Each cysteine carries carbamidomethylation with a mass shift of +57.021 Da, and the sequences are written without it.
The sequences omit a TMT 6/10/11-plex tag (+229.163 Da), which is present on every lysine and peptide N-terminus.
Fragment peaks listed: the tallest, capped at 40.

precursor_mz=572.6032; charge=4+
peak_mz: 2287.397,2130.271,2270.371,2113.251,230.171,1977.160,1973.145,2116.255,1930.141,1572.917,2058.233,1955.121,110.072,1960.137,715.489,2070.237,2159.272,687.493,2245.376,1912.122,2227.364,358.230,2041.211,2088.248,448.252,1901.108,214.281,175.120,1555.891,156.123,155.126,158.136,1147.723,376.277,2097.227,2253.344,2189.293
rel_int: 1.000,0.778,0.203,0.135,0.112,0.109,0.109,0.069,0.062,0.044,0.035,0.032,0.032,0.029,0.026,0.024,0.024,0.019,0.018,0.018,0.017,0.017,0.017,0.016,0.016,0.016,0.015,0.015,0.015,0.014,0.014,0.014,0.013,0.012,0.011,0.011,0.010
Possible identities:
  QKPQAERKEEK, probability 90%
PTMs: only the fixed ones
Molecular formula: C89[13C]16H179N23[15N]4O28
Intensity explained: 41%
Cleavages seen: 4 of 10
Taxon: Homo sapiens
Observed mass: 2286.384 Da
Order not fixed by the main ion series: P3-E6, R7-E10
Ion assignments: 2287.397 -> precursor, 230.171 -> cleaved tag, 1572.917 -> y(9), 715.489 -> b(2), 687.493 -> a(2), 1912.122 -> b(10), 358.230 -> b(1), 1555.891 -> y(9)-NH3, 1147.723 -> y(5), 376.277 -> y(1)

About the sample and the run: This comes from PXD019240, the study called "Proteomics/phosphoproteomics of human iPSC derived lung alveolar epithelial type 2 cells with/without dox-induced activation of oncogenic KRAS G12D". Material from Homo sapiens was analysed. The peptides come from proteins digested with trypsin. The mass spectrometer used for acquisition was Q Exactive HF-X. These are deconvoluted peaks, so an ion of higher charge, the precursor included, can appear at its 1+ m/z.